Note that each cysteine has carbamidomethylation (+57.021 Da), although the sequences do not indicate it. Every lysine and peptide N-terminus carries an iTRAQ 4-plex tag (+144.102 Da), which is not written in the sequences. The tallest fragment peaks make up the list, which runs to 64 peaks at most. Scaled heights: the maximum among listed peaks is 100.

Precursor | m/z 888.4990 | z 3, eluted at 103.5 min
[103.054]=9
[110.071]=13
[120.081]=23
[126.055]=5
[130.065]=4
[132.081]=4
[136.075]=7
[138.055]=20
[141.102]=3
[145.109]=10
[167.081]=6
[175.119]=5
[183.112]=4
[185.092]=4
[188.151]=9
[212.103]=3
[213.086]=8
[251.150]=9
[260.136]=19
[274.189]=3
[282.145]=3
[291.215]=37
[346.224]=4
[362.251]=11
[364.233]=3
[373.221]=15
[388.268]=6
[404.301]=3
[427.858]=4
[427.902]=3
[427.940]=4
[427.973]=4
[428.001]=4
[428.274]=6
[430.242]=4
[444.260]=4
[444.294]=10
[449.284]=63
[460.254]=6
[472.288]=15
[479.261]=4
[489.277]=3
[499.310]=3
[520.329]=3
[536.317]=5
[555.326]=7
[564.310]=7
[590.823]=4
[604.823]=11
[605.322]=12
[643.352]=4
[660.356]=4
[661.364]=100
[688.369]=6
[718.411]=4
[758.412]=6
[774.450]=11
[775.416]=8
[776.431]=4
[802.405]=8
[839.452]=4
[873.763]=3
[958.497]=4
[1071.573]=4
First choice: DIVTN(+0.98)NGVIHLIDQVLIPDSAK (prob. 0.55); else DIVTNN(+0.98)GVIHLIDQVLIPDSAK (prob. 0.40)
The peaks do not settle the modification site.
Organism: Homo sapiens
Annotation (first sequence): {"y1": 291.215, "y2": 362.251, "y3": 449.284, "y4": 564.310, "y5": 661.364, "y6": 774.450, "b1": 260.136, "b2": 373.221, "b3": 472.288, "b5": 688.369, "b6": 802.405, "b8": 958.497, "b9": 1071.573, "b10++": 604.823, "b13++": 775.416, "b14++": 839.452, "y1-NH3": 274.189, "y5-H2O": 643.352, "b4-H2O": 555.326, "a3": 444.294, "internal PD-CO": 185.092, "internal PD": 213.086, "internal IH": 251.150, "internal IHL": 364.233, "internal HLID": 479.261, "H immonium": 110.071, "tag ion": 145.109, "b10++ M+1": 605.322}

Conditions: Species: Homo sapiens. Conditions of this sample: material: brain vessel tissue; groups in itraq mix: control and three intracranial aneurysm subgroups (pooled). Digestion: trypsin. Instrument = LTQ Orbitrap; fragmentation = HCD.